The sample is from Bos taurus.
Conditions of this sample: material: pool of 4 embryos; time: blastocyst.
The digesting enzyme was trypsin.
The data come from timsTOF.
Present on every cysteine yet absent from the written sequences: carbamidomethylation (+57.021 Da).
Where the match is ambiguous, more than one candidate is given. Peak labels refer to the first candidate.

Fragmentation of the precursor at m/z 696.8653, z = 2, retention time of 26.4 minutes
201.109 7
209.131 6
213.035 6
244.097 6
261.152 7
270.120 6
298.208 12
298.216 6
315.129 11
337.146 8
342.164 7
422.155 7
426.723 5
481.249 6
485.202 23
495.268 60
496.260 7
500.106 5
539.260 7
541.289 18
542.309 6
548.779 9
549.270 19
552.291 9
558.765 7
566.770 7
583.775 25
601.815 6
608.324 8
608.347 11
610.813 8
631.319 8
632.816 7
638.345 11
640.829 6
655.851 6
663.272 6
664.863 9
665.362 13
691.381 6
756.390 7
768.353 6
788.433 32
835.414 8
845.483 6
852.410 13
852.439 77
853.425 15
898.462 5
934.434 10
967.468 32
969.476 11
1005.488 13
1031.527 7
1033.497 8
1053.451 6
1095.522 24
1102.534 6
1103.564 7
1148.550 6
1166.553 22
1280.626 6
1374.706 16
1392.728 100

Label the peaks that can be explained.
261.152 is y2, 495.268 is y4, 608.347 is y5, 852.439 is y7, 426.723 is y7^2, 967.468 is y8, 1095.522 is y9, 1166.553 is y10, 583.775 is y10^2, 298.216 is b3, 541.289 is b5, 638.345 is b6, 898.462 is b8, 691.381 is y6-CH4SO, 788.433 is y7-CH4SO, 835.414 is y7-NH3, 539.260 is y9-H2O^2, 1148.550 is y10-H2O, 631.319 is y11-H2O^2, 768.353 is b7-NH3, 664.863 is precursor-CH4SO^2, 1392.728 is precursor, 315.129 is internal-AQD, 665.362 is precursor-CH4SO^2 M+1

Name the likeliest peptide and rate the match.
ILAQDPM[Oxidation]LPHNK, 99%

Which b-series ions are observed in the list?
b3, b5, b6 and b8.

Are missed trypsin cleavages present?
There are none.

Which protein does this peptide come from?
Cadherin-1 (CDH1, A6QLC4), residues 304 to 315.